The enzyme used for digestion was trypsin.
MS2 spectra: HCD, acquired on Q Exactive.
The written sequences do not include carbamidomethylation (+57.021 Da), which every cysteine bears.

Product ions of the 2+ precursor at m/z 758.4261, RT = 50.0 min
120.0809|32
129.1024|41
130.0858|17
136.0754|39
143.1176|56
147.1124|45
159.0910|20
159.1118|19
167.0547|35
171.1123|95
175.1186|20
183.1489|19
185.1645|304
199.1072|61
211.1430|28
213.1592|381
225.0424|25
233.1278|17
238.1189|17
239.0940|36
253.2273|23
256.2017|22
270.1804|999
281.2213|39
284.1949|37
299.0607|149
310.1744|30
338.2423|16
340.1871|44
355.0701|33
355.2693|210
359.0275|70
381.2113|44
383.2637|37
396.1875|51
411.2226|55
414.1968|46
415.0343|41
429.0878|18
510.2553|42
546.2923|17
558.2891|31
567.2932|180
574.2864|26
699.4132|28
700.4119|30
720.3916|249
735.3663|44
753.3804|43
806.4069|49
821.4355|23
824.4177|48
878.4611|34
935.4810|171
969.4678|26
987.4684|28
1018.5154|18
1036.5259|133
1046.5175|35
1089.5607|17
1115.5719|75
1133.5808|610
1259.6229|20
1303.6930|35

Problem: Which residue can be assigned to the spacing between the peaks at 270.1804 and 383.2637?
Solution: A difference of 113.0833 is observed; it matches leucine or isoleucine (L/I), residue mass 113.0841.

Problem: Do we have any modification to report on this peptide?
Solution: No, none.

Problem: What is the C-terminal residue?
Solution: Lysine, i.e. K.

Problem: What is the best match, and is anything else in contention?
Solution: VLGLPTGGTPLEAYK
Chance of being right: 99%
Lower-ranked matches: none in contention

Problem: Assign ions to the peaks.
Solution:
129.10  y_1-H2O
130.09  y_1-NH3
136.08  imm. Y
143.12  internal-LG-CO
147.11  y_1
171.11  internal-LG
183.15  internal-LP-CO
185.16  a_2
199.11  internal-PT
211.14  internal-LP
213.16  b_2
270.18  b_3
284.19  internal-LGL
310.17  y_2
340.19  internal-PLE
355.27  a_4
381.21  y_3
383.26  b_4
411.22  y_7(2+)
414.20  internal-PTGGT
510.26  y_4
558.29  y_11-H2O(2+)
567.29  y_11(2+)
574.29  internal-PLEAY
720.39  y_6
821.44  y_7
878.46  y_8
935.48  y_9
1018.52  y_10-H2O
1036.53  y_10
1115.57  y_11-H2O
1133.58  y_11
1303.69  y_13